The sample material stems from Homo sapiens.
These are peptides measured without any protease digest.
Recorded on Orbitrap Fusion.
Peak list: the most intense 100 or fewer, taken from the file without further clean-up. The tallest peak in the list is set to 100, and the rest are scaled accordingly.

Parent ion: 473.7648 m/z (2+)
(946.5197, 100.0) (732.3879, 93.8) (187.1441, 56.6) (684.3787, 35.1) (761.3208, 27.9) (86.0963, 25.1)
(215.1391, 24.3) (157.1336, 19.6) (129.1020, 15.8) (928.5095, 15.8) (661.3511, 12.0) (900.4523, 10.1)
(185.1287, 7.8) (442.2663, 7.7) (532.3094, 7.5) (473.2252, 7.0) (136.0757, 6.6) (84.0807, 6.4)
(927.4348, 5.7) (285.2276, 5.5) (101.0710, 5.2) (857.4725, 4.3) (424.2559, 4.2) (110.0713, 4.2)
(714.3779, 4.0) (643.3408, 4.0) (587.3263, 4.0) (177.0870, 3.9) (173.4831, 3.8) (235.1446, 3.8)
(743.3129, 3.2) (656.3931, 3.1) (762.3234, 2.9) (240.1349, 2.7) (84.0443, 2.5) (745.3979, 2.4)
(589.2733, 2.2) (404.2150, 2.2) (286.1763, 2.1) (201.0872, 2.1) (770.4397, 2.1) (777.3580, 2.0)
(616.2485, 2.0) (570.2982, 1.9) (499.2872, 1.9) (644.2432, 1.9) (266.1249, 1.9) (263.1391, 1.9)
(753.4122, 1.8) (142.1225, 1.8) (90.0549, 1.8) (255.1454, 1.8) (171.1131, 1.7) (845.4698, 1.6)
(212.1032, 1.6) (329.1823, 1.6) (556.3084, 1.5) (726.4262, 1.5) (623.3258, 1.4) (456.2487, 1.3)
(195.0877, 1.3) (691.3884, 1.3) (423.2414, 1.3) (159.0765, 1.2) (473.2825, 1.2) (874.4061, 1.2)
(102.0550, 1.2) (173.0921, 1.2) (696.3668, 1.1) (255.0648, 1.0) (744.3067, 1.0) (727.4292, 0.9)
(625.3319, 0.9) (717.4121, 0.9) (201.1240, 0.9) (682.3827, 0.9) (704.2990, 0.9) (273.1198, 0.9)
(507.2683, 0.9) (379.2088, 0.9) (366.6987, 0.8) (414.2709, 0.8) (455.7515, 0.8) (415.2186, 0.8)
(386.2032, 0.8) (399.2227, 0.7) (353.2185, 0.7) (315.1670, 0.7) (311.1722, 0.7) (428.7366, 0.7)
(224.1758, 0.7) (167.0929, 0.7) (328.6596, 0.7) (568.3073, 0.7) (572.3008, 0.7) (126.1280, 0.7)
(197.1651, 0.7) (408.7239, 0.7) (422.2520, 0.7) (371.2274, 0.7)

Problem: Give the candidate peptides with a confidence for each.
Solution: TLAEKLGGSA (prob. 99%)

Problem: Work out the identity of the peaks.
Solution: 84.04 imm E-H2O | 84.08 imm K-NH3 | 86.10 imm L/I | 90.05 y(1) | 102.06 imm E | 157.13 int LA-CO | 159.08 y(2)-H2O | 171.11 int LG | 173.09 int AE-CO | 177.09 y(2) | 185.13 int LA | 187.14 a(2) | 201.09 int AE | 215.14 b(2) | 273.12 y(4)-H2O | 286.18 b(3) | 311.17 int AEK-H2O | 315.17 int LGGS | 329.18 int AEK | 353.22 int EKL-H2O | 366.70 y(8)^2+ | 371.23 int EKL | 386.20 y(5)-H2O | 404.22 y(5) | 415.22 b(4) | 423.24 y(9)^2+ | 442.27 int LAEK | 532.31 y(6) | 643.34 y(7)-H2O | 656.39 b(6) | 661.35 y(7) | 714.38 y(8)-H2O | 732.39 y(8) | 753.41 b(8)-NH3 | 770.44 b(8) | 845.47 y(9) | 857.47 b(9) | 946.52 precursor

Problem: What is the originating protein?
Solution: Cofilin-1 (CFL1, P23528), residues 148 to 157.

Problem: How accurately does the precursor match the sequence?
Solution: +2.0 ppm, based on a calculated m/z of 473.7638.

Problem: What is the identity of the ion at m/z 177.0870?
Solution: Ion y(2) is the peak at m/z 177.0870: the last 2 residues (SA), charge 1+.

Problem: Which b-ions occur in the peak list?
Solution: b2, b3, b4, b6, b8 and b9.